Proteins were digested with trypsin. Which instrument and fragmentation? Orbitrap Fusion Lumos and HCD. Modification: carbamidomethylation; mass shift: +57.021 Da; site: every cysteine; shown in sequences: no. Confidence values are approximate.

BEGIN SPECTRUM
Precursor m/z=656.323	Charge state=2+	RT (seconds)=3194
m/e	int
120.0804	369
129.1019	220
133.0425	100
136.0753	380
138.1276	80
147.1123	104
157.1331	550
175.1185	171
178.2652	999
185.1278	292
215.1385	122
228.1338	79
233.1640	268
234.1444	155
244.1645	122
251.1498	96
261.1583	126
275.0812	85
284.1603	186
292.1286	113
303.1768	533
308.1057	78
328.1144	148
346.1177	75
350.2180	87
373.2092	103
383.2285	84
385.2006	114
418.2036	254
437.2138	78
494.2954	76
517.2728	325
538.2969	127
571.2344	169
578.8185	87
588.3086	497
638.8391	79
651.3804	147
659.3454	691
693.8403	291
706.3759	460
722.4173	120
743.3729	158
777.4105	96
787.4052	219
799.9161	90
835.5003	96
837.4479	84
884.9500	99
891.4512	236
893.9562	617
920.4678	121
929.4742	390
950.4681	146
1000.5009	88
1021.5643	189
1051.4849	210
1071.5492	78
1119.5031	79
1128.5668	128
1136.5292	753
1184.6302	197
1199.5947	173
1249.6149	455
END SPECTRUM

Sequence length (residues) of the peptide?
Residues: 11.

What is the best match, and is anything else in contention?
IFCNAPDFISK 0.99

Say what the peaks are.
imm(F) 120.0804, y1-18 129.1019, imm(C(cam)) 133.0425, y1 147.1123, a2 233.1640, y2 234.1444, b2 261.1583, y4 494.2954, y6 706.3759, y7 777.4105, y8 891.4512, y9 1051.4849

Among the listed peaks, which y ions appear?
y1, y2, y4, y6, y7, y8 and y9.

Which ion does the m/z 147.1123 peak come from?
m/z 147.1123 is due to y1, that is, the last residue (K), charge 1+.

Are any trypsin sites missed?
None.